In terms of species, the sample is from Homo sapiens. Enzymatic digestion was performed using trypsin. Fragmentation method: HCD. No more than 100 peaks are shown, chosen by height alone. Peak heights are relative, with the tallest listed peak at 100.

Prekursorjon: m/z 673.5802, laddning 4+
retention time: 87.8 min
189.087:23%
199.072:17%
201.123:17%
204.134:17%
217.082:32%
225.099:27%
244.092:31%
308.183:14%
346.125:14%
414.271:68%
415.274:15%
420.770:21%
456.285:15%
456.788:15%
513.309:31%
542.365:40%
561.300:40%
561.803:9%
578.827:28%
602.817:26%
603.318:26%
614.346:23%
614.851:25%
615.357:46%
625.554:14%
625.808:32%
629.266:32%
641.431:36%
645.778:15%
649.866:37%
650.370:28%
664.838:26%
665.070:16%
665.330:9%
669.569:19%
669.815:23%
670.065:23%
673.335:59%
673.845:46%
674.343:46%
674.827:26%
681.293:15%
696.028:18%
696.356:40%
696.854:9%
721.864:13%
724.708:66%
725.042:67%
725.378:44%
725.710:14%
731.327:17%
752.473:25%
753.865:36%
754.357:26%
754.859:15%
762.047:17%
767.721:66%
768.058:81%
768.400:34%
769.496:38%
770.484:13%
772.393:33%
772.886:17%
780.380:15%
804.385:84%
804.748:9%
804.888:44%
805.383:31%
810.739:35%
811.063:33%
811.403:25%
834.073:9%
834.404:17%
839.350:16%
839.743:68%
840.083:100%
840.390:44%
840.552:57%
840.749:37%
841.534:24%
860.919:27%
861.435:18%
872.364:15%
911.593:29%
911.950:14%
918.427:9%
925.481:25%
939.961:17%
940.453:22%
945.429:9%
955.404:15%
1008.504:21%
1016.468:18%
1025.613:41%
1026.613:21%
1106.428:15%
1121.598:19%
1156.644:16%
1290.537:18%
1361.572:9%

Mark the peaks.
204.134 [y2 +GK]; 414.271 [y4 +PL]; 542.365 [y5 +K]; 641.431 [y6 +V]; 769.496 [y7 +Q]; 420.770 [y8²⁺ +A]; 456.285 [y9²⁺ +A]; 1025.613 [y10 +N]; 513.309 [y10²⁺]; 1156.644 [y11 +M]; 578.827 [y11²⁺]; 614.346 [y12²⁺ +A]; 649.866 [y13²⁺ +A]; 724.708 [y21³⁺]; 767.721 [y22³⁺ +E]; 810.739 [y23³⁺ +E]; 839.743 [y24³⁺ +S]; 752.473 [y7-NH3]; 244.092 [b3-H2O]; 346.125 [int. SEE]; 415.274 [y4 M+1]; 456.788 [y9²⁺ M+1]; 614.851 [y12²⁺ M+1]; 650.370 [y13²⁺ M+1]; 725.042 [y21³⁺ M+1]; 725.378 [y21³⁺ M+2]; 725.710 [y21³⁺ M+3]; 768.058 [y22³⁺ M+1]; 840.083 [y24³⁺ M+1]; 1026.613 [y10 M+1]

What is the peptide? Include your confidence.
  SSSEESDSDREALAAMNAAQVKPLGK (high)

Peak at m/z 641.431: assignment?
m/z 641.431 corresponds to y6, i.e. the last 6 residues (VKPLGK), charge 1+.

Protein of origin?
Treacle protein (TCOF1, Q13428), residues 477 to 502.

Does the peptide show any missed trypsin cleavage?
1 left uncut: after R10.